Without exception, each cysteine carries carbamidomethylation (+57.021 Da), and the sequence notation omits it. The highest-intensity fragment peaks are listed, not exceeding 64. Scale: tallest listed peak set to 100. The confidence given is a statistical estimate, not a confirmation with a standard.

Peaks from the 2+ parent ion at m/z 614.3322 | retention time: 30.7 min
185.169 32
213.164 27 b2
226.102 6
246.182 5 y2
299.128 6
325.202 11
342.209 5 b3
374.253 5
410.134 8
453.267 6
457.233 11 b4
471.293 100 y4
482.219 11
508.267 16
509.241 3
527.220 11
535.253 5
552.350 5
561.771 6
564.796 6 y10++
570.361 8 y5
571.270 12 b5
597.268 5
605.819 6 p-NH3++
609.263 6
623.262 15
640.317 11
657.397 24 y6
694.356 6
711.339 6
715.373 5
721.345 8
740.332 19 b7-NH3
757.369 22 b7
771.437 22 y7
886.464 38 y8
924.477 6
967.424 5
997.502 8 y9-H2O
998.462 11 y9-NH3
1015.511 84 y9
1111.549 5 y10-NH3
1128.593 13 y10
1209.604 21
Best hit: VLEDNSVPQVK [high]
Formula: C53H90N14O19; Calculated mass: 1226.6507 Da; Backbone bonds with an ion: 8 of 10; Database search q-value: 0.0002; Organism: Mus musculus

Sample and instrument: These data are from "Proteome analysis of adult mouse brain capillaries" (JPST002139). Species sampled: Mus musculus. The digest was prepared with trypsin. The spectra were recorded on TripleTOF 5600.